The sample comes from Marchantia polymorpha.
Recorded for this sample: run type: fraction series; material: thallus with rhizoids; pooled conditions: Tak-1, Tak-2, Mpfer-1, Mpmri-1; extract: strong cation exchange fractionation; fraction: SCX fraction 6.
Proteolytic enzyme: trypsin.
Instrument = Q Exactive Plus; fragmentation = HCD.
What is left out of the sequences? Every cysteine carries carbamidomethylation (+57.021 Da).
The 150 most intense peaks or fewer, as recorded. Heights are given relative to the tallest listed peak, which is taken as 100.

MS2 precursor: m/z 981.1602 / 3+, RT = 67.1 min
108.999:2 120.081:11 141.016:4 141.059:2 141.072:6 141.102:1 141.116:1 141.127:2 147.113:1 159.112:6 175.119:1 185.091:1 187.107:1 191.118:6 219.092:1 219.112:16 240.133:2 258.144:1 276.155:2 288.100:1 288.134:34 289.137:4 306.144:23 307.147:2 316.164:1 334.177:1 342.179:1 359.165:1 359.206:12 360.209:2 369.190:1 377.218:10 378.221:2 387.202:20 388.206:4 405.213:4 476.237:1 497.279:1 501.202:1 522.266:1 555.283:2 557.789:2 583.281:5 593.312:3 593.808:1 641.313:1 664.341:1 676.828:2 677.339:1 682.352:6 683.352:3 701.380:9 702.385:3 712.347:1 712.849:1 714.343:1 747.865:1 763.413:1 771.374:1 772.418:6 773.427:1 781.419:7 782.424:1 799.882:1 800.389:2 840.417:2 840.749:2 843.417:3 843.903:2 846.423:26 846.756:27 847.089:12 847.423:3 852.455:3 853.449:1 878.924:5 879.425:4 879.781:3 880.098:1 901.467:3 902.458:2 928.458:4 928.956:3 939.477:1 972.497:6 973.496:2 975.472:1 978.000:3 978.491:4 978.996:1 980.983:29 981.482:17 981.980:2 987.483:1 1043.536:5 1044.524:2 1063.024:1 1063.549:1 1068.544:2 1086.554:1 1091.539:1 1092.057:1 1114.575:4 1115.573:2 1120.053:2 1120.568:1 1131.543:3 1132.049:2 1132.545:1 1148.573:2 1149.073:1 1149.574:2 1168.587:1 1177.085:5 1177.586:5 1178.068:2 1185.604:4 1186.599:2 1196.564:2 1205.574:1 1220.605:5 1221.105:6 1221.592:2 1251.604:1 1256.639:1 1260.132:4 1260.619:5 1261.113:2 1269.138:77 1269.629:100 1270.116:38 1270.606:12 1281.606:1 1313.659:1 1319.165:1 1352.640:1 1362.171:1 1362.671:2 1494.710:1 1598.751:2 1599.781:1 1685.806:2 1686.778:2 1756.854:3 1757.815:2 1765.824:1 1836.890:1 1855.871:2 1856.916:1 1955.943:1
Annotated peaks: 1269.629 b32 2+ M+1, 1269.138 b32 2+, 288.134 b3-H2O, 306.144 b3, 387.202 b4-H2O, 219.112 b2, 120.081 F immonium, 377.218 a4, 701.380 y6, 1221.105 y30 2+ M+1, 159.112 internal SV-CO, 191.118 a2, 972.497 y9, 772.418 y7, 1177.085 y29 2+, 1043.536 y10, 1177.586 y29 2+ M+1, 1220.605 y30 2+, 878.924 y21 2+, 289.137 b3-H2O M+1, 1114.575 y11, 928.458 y22 2+, 879.425 y21 2+ M+1, 405.213 b4, 1185.604 b14, 1260.132 b32-H2O 2+, 388.206 b4-H2O M+1, 901.467 y8, 978.000 y23 2+, 928.956 y22 2+ M+1, 593.312 y12 2+, 1756.854 b23, 702.385 y6 M+1, 843.417 y20 2+, 1685.806 b22, 1362.671 y33 2+ M+1, 973.496 y9 M+1, 1598.751 y19, 276.155 y2, 1120.053 y27 2+, 307.147 b3 M+1, 1148.573 y28 2+, 557.789 y11 2+, 1115.573 y11 M+1, 1149.574 y28 2+ M+2, 378.221 a4 M+1, 1068.544 b13-H2O, 1186.599 b14 M+1, 800.389 y19 2+ M+1, 1149.073 y28 2+ M+1, 1362.171 y33 2+, 476.237 y4, 771.374 y18 2+, 147.113 y1, 1256.639 b15, 522.266 y10 2+, 258.144 y2-H2O, 1086.554 b13, 799.882 y19 2+, 773.427 y7 M+1, 987.483 b12, 187.107 internal SV, 975.472 p-NH3 3+, 677.339 y15-NH3 2+, 185.091 internal PS, 1091.539 y26 2+, 593.808 y12 2+ M+1, 1168.587 y12-NH3, 1313.659 y14
Top hit: FASVPSGGGGGIVVASGGGGGGAAAAAEAPKAEEK
How sure: 99%
PTMs: none | Share of listed intensity explained: 60% | Bonds covered: 27 of 34 | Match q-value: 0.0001 | Measured neutral mass: 2940.459 Da | Order taken from the database: F1-A2, G10-I12, P30-K31